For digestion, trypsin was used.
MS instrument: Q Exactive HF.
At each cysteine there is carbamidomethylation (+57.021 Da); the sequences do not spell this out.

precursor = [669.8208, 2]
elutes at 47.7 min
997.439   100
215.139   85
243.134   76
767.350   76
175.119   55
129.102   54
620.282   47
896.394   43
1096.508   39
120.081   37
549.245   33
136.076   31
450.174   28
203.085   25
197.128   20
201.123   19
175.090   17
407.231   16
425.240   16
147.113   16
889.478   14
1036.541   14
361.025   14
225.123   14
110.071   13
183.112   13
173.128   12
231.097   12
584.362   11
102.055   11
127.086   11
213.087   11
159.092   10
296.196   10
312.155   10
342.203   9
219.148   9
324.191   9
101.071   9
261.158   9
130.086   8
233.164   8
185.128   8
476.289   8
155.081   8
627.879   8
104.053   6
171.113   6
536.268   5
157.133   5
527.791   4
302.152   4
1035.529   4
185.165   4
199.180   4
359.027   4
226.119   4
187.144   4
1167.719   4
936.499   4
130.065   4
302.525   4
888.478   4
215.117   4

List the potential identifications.
ELVTEFAVCDR, probability 99%

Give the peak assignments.
y1 = 175.12, y3 = 450.17, y4 = 549.25, y5 = 620.28, y6 = 767.35, y7 = 896.39, y8 = 997.44, y9 = 1096.51, b2 = 243.13, b3 = 342.20, b2-18 = 225.12, b3-18 = 324.19, b4-18 = 425.24, a1 = 102.06, a2 = 215.14, int. AV = 171.11, int. VT-28 = 173.13, int. VT-18 = 183.11, int. VT = 201.12, int. TE-18 = 213.09, int. TE = 231.10, imm. F = 120.08

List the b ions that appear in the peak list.
b2 and b3.

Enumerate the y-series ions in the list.
y1, y3, y4, y5, y6, y7, y8 and y9.

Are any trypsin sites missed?
No missed sites.